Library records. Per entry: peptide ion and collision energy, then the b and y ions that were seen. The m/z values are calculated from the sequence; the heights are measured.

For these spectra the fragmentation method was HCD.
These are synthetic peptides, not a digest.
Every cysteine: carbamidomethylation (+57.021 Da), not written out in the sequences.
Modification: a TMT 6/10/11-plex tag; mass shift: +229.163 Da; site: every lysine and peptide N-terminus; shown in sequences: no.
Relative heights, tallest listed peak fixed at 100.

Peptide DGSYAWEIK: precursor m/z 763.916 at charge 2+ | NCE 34
345.197 | 53 "b1+"; 376.276 | 100 "y1+"; 402.219 | 18 "b2+"; 489.251 | 37 "b3+"; 489.360 | 67 "y2+"; 618.402 | 45 "y3+"; 652.314 | 51 "b4+"; 723.351 | 77 "b5+";
804.482 | 41 "y4+"; 875.519 | 24 "y5+"; 909.430 | 30 "b6+"; 1038.473 | 52 "b7+"; 1125.614 | 4 "y7+"; 1151.557 | 17 "b8+"; 1182.636 | 14 "y8+"

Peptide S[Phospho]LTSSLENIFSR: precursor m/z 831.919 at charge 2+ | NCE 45
175.119 | 100 "y1+"; 262.151 | 25 "y2+"; 397.169 | 27 "b1+"; 409.219 | 30 "y3+"; 510.253 | 1 "b2+"; 522.303 | 17 "y4+"; 577.296 | 3 "y10++"; 611.300 | 2 "b3+";
636.346 | 47 "y5+"; 765.389 | 12 "y6+"; 785.364 | 3 "b5+"; 878.473 | 9 "y7+"; 898.448 | 2 "b6+"; 965.505 | 11 "y8+"; 1027.491 | 3 "b7+"; 1052.537 | 18 "y9+";
1141.534 | 3 "b8+"; 1153.585 | 16 "y10+"; 1266.669 | 10 "y11+"

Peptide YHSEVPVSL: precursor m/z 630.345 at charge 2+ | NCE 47
110.071 | 25 "immonium H"; 132.102 | 22 "y1+"; 219.134 | 31 "y2+"; 318.202 | 2 "y3+"; 373.687 | 63 "b4++"; 393.234 | 100 "b1+"; 415.255 | 4 "y4+"; 423.221 | 7 "b5++";
530.292 | 95 "b2+"; 617.324 | 59 "b3+"; 746.367 | 93 "b4+"; 845.435 | 13 "b5+"

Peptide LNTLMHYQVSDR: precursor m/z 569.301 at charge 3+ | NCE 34
175.119 | 68 "y1+"; 290.146 | 3 "y2+"; 343.254 | 18 "b1+"; 377.178 | 13 "y3+"; 452.717 | 17 "y7++"; 457.297 | 29 "b2+"; 470.268 | 19 "b6++"; 476.246 | 25 "y4+";
551.799 | 5 "b7++"; 558.345 | 95 "b3+"; 604.305 | 40 "y5+"; 615.829 | 6 "b8++"; 665.363 | 2 "b9++"; 671.429 | 100 "b4+"; 767.368 | 87 "y6+"; 802.469 | 86 "b5+";
904.427 | 28 "y7+"; 939.528 | 5 "b6+"; 1035.468 | 12 "y8+"; 1148.552 | 3 "y9+"

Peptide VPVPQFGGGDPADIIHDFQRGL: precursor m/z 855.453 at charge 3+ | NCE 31
329.239 | 52 "b1+"; 345.224 | 3 "y3+"; 426.291 | 5 "b2+"; 436.722 | 34 "y7++"; 473.283 | 7 "y4+"; 493.264 | 8 "y8++"; 525.360 | 100 "b3+"; 549.806 | 7 "y9++";
607.320 | 8 "y10++"; 620.352 | 26 "y5+"; 642.838 | 3 "y11++"; 691.365 | 90 "y12++"; 735.378 | 31 "y6+"; 750.471 | 36 "b5+"; 777.389 | 5 "y14++"; 805.900 | 5 "y15++";
834.410 | 7 "y16++"; 872.437 | 69 "y7+"; 897.540 | 15 "b6+"; 907.945 | 11 "y17++"; 954.561 | 5 "b7+"; 973.004 | 7 "b17++"; 985.521 | 33 "y8+"; 1011.582 | 5 "b8+";
1020.500 | 25 "y19++"; 1068.604 | 5 "b9+"; 1098.605 | 15 "y9+"; 1118.561 | 11 "y21++"; 1183.631 | 54 "b10+"; 1213.632 | 13 "y10+"; 1284.670 | 5 "y11+"; 1381.722 | 30 "y12+";
1466.748 | 7 "b13+"; 1667.814 | 5 "y16+"

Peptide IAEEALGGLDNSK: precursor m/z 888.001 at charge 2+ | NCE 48
343.254 | 100 "b1+"; 376.276 | 30 "y1+"; 414.291 | 63 "b2+"; 463.308 | 21 "y2+"; 543.334 | 71 "b3+"; 577.351 | 26 "y3+"; 672.377 | 74 "b4+"; 692.378 | 7 "y4+";
743.414 | 33 "b5+"; 805.462 | 2 "y5+"; 856.498 | 6 "b6+"; 862.483 | 4 "y6+"; 913.519 | 5 "b7+"; 919.505 | 5 "y7+"; 970.541 | 4 "b8+"; 1103.626 | 1 "y9+";
1198.652 | 2 "b10+"

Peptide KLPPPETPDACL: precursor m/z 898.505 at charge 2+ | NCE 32
292.133 | 29 "y2+"; 363.170 | 5 "y3+"; 560.860 | 33 "b6++"; 575.249 | 39 "y5+"; 587.428 | 57 "b1+"; 611.384 | 52 "b7++"; 659.910 | 1 "b8++"; 676.297 | 9 "y6+";
700.512 | 100 "b2+"; 717.424 | 65 "b9++"; 752.942 | 26 "b10++"; 797.565 | 13 "b3+"; 832.958 | 9 "b11++"; 902.392 | 4 "y8+"; 999.445 | 10 "y9+"; 1096.498 | 18 "y10+";
1120.713 | 13 "b6+"; 1221.761 | 20 "b7+"; 1433.840 | 3 "b9+"; 1504.878 | 2 "b10+"

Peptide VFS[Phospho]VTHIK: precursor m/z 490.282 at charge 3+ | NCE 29
313.713 | 80 "y3++"; 329.239 | 4 "b1+"; 364.237 | 19 "y4++"; 376.276 | 98 "y1+"; 413.771 | 8 "y5++"; 476.307 | 3 "b2+"; 489.360 | 100 "y2+"; 490.744 | 3 "b6++";
547.286 | 1 "b7++"; 626.419 | 13 "y3+"

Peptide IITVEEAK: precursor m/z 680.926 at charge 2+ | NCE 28
343.254 | 100 "b1+"; 376.276 | 24 "y1+"; 447.313 | 39 "y2+"; 456.338 | 55 "b2+"; 509.803 | 1 "y7++"; 557.386 | 25 "b3+"; 576.355 | 22 "y3+"; 656.454 | 20 "b4+";
705.398 | 33 "y4+"; 785.497 | 15 "b5+"; 804.466 | 16 "y5+"; 905.514 | 30 "y6+"; 914.540 | 13 "b6+"; 985.577 | 7 "b7+"; 1018.598 | 35 "y7+"

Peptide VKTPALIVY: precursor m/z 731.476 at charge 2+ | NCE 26
281.150 | 4 "y2+"; 329.239 | 1 "b1+"; 478.321 | 6 "b5++"; 534.863 | 34 "b6++"; 591.405 | 100 "b7++"; 640.939 | 97 "b8++"; 787.544 | 2 "b3+"; 955.634 | 1 "b5+";
1068.718 | 4 "b6+"; 1181.802 | 4 "b7+"

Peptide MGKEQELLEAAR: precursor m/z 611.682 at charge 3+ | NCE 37
175.119 | 72 "y1+"; 246.156 | 5 "y2+"; 317.193 | 47 "y3+"; 361.211 | 16 "b1+"; 388.249 | 7 "b3++"; 418.232 | 5 "b2+"; 446.236 | 9 "y4+"; 452.770 | 26 "b4++";
516.799 | 23 "b5++"; 559.320 | 18 "y5+"; 581.321 | 100 "b6++"; 637.863 | 86 "b7++"; 672.404 | 23 "y6+"; 694.405 | 56 "b8++"; 708.406 | 4 "y10++"; 736.917 | 42 "y11++";
758.926 | 95 "b9++"; 794.444 | 30 "b10++"; 801.446 | 14 "y7+"; 829.963 | 39 "b11++"; 904.533 | 2 "b4+"; 929.505 | 18 "y8+"; 1058.548 | 11 "y9+"; 1161.634 | 2 "b6+"

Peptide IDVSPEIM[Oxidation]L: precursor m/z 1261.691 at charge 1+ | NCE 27
279.137 | 3 "y2+"; 343.254 | 13 "b1+"; 392.221 | 4 "y3+"; 458.281 | 39 "b2+"; 557.350 | 42 "b3+"; 618.317 | 30 "y5+"; 644.382 | 100 "b4+"; 705.349 | 9 "y6+";
741.434 | 2 "b5+"; 870.477 | 38 "b6+"; 919.444 | 2 "y8+"; 983.561 | 55 "b7+"; 1130.596 | 21 "b8+"

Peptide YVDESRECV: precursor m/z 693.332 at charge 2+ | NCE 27
278.117 | 13 "y2+"; 393.234 | 29 "b1+"; 490.256 | 22 "b6++"; 492.302 | 15 "b2+"; 554.777 | 24 "b7++"; 607.329 | 100 "b3+"; 634.793 | 17 "b8++"; 650.293 | 75 "y5+";
736.371 | 58 "b4+"; 779.335 | 83 "y6+"; 823.404 | 6 "b5+"; 993.431 | 23 "y8+"

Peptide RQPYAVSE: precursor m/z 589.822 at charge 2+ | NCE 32
148.060 | 16 "y1+"; 235.092 | 71 "y2+"; 334.161 | 8 "y3+"; 386.271 | 13 "b1+"; 387.727 | 19 "b4++"; 423.245 | 67 "b5++"; 472.779 | 100 "b6++"; 514.330 | 9 "b2+";
516.295 | 65 "b7++"; 665.314 | 10 "y6+"; 774.446 | 6 "b4+"; 845.483 | 26 "b5+"; 944.552 | 22 "b6+"; 1031.583 | 4 "b7+"